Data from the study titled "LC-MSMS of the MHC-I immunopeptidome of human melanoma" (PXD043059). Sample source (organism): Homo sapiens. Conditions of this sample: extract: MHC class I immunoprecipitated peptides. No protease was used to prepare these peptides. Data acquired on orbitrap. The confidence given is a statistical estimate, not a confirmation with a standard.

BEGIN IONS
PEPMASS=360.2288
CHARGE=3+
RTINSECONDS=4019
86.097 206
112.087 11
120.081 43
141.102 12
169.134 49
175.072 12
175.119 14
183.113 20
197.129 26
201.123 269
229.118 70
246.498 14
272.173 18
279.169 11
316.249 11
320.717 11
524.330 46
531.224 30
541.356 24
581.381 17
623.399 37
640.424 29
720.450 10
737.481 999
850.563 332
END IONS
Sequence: DLIPVIRPR
Probability: 0.99
PTMs: none | Precursor mass error: -1.2 ppm | Matched intensity: 93% | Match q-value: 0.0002 | Species: Homo sapiens | Observed mass: 1077.665 Da | Residues whose order the peaks leave open: D1-L2, I6-R7
Peak assignments: 175.12: y1 | 272.17: y2 | 541.36: y4 | 640.42: y5 | 320.72: y5 2+ | 737.48: y6 | 246.50: y6 3+ | 850.56: y7 | 229.12: b2 | 524.33: y4-NH3 | 623.40: y5-NH3 | 720.45: y6-NH3 | 201.12: a2 | 169.13: internal-PV-CO | 197.13: internal-PV | 86.10: immonium L/I | 112.09: immonium R-NH3